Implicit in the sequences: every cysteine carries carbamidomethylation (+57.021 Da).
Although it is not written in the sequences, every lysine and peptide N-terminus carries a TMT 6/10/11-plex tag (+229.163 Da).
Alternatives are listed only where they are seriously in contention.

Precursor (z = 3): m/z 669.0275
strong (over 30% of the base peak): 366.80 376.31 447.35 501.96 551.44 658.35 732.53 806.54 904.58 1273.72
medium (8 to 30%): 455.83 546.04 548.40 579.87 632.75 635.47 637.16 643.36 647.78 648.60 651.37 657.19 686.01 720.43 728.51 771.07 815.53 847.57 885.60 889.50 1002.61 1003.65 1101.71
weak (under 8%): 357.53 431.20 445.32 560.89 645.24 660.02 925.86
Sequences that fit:
1. GDIN(deam)VCIVGDPSTAK, 90%
Modifications: deamidation on N4 | Monoisotopic mass: 2004.0603 Da | Mass error: +0.2 ppm | Matched intensity: 72% | Backbone bonds with an ion: 9 of 14 | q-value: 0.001 | Source protein: DNA replication licensing factor MCM6 (MCM6, Q14566) | Position in protein: 388-402 | Precursor neutral mass: 2004.061 Da | Residues whose order the peaks leave open: G1-C6
Labelled peaks: 366.80: y5^2+ | 376.31: y1 | 445.32: b6^2+ | 447.35: y2 | 501.96: b7^2+ | 548.40: y3 | 551.44: b8^2+ | 579.87: b9^2+ | 635.47: y4 | 686.01: b11^2+ | 720.43: b12-H2O^2+ | 732.53: y5 | 771.07: b13-H2O^2+ | 806.54: b14-H2O^2+ | 815.53: b14^2+ | 847.57: y6 | 889.50: b6 | 904.58: y7 | 1002.61: b7 | 1101.71: b8 | 1273.72: b10

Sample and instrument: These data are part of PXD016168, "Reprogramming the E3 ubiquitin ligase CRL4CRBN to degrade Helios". Biological source: Homo sapiens. Conditions of this sample: run type: fraction series; strain: Jurkat; material: cells; health: T-cell acute lymphoblastic leukemia cell line; time: 4 hours; tmt channels: vehicle (DMSO) x3, ALV1 1 µM, ALV2 1 µM; fraction: 18. The proteins had been digested by trypsin. How were the spectra acquired? On Orbitrap Fusion Lumos, using CID. Fragment masses are of low resolution, good to about 0.5 m/z.